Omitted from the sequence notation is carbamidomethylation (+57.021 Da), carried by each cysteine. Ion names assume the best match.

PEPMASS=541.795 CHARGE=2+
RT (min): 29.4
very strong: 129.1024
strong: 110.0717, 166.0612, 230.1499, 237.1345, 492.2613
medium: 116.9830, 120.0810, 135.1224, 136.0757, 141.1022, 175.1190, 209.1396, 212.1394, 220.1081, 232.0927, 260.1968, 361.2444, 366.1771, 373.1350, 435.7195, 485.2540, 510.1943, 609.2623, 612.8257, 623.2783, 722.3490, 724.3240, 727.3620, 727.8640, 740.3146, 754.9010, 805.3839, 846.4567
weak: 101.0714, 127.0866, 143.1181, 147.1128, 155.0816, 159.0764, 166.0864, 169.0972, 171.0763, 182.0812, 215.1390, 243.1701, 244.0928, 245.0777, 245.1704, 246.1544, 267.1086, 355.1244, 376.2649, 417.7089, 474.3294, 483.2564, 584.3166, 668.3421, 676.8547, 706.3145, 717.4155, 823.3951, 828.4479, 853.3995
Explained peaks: 260.1968 y2 +KL; 361.2444 y3 +T; 474.3294 y4 +I; 717.4155 y6 +NE; 846.4567 y7 +E; 492.2613 y8²⁺ +H; 237.1345 b2 +VH; 366.1771 b3 +E; 609.2623 b5 +NE; 722.3490 b6 +I; 823.3951 b7 +T; 243.1701 y2-NH3; 828.4479 y7-H2O; 483.2564 y8-H2O²⁺; 805.3839 b7-H2O; 209.1396 a2; 355.1244 int. ENE-H2O; 373.1350 int. ENE; 510.1943 int. HENE; 110.0717 immonium H
Top hit: VHENEITKL, probability 99%
PTMs: none
Chemical formula: C47H79N13O16
Calculated monoisotopic mass: 1081.5768 Da
Matched intensity: 38%
Bond coverage: 6 of 8
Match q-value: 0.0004
Protein: Decorin (Dcn, P28654)
Protein's organism: Mus musculus
Precursor neutral mass: 1081.575 Da
Residues the ladder does not order: N4-E5, K8-L9

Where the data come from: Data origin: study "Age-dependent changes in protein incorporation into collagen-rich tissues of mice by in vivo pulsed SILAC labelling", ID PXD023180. organism=Mus musculus. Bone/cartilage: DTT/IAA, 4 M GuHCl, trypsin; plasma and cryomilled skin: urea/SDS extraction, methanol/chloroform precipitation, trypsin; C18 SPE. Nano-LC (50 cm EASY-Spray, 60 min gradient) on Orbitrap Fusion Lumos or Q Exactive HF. The sample: treatment: pulsed SILAC heavy lysine diet. The digest was prepared with trypsin. Fragmented by HCD.